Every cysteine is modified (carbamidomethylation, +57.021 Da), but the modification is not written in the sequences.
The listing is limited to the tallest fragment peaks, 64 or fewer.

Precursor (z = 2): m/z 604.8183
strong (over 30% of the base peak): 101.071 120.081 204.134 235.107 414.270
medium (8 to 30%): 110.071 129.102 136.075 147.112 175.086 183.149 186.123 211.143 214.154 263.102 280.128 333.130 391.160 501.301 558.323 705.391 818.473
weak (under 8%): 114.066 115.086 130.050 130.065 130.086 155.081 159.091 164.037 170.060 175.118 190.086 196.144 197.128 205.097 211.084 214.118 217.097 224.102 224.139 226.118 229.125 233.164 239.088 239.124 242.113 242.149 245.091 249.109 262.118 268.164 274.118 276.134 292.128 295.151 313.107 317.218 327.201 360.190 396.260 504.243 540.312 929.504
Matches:
* DFQLFGSPLGK 99%
Modifications: none
Mass error: -1.4 ppm
Bonds covered: 9 of 10
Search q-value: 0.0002
Order not shown by the fragments: D1-F2
Explained peaks: 235.107: a2, 120.081: imm F, 101.071: imm Q, 414.270: y4, 204.134: y2, 705.391: y7, 263.102: b2, 558.323: y6, 391.160: b3, 129.102: y1-18, 183.149: internal-PL-28, 818.473: y8, 211.143: internal-PL, 147.112: y1, 186.123: y2-18, 501.301: y5, 130.086: y1-17, 268.164: internal-PLG, 317.218: y3, 396.260: y4-18, 276.134: internal-FQ, 540.312: y6-18, 245.091: b2-18, 242.113: internal-GSP, 292.128: internal-FGS, 224.102: internal-GSP-18, 242.149: y5-18^2, 929.504: y9-17, 504.243: b4, 205.097: internal-FG, 274.118: internal-FGS-18

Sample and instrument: The material is from Rattus norvegicus. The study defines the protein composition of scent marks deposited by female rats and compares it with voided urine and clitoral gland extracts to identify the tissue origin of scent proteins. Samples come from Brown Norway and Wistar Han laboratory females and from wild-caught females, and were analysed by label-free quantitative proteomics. The protein sample was treated with trypsin for digestion.